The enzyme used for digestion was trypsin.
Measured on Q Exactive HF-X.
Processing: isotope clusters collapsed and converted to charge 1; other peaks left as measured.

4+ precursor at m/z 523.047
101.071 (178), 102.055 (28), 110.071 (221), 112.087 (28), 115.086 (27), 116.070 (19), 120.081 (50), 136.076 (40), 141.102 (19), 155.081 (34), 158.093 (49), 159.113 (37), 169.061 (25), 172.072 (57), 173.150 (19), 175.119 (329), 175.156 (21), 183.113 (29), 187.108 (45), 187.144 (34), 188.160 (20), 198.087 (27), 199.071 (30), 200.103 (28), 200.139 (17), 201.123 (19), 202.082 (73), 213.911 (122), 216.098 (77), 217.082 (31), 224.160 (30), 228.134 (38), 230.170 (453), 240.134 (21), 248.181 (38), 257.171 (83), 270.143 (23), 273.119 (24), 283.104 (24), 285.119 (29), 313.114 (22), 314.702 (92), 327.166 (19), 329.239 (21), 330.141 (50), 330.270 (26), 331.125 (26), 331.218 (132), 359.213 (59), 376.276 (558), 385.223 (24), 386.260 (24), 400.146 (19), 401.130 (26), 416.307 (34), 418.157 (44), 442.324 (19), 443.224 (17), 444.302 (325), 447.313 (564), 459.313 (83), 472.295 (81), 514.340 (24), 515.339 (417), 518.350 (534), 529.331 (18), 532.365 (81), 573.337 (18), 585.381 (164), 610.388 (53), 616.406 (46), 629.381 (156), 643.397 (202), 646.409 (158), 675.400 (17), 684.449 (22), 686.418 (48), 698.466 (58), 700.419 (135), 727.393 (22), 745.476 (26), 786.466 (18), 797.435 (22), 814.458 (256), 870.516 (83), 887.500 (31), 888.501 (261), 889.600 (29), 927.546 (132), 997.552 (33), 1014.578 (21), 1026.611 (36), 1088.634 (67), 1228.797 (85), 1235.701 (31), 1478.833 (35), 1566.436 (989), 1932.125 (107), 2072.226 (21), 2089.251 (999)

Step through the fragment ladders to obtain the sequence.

The precursor ion at m/z 523.047 carries charge 4+, so its neutral mass is 2088.159 Da.

y-ion ladder, read starting at the C-terminus, from H2O plus a proton (19.018):
y1 376.276: +357.258 = K(+229.16)
y2 447.313: +71.037 = A
y3 518.350: +71.037 = A
y4 646.409: +128.059 = Q
y5 745.476: +99.067 = V
The last y ion falls 1343.69 short of MH+, which corresponds to residues left unassigned

In the b series, reading runs from the N-terminus and begins at a proton (1.007):
b1 331.218: +330.211 = T with the terminal +229.16
b2 444.302: +113.084 = L/I
b3 515.339: +71.037 = A
b4 643.397: +128.058 = Q
b5 700.419: +57.022 = G
b6 814.458: +114.039 = N
b7 927.546: +113.088 = L/I
b8 1014.578: +87.032 = S

The complement of y 745.476 lies 330.12 from b 1014.578: residues left unassigned

Reading, N- to C-terminus: [TMT6plex]-TLAQGNLS[330.12]VQAAK[TMT6plex] (unresolved stretches are given as masses). Each L may be isoleucine.

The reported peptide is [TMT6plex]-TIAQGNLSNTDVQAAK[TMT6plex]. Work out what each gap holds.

The gap of 330.12 is NTD, calculated 330.118.
The peptide's calculated mass is 2088.158 Da.

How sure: 0.99
Fragment matches:
m/z 376.276: y1
m/z 447.313: y2
m/z 224.160: y2++
m/z 518.350: y3
m/z 646.409: y4
m/z 745.476: y5
m/z 331.218: b1
m/z 444.302: b2
m/z 515.339: b3
m/z 643.397: b4
m/z 700.419: b5
m/z 814.458: b6
m/z 927.546: b7
m/z 1014.578: b8
m/z 629.381: y4-NH3
m/z 797.435: b6-NH3
m/z 997.552: b8-NH3
m/z 416.307: a2
m/z 786.466: a6
m/z 313.114: int(NTD-H2O)
m/z 331.125: int(NTD)
m/z 418.157: int(SNTD)
m/z 101.071: imm Q
m/z 230.170: intact tag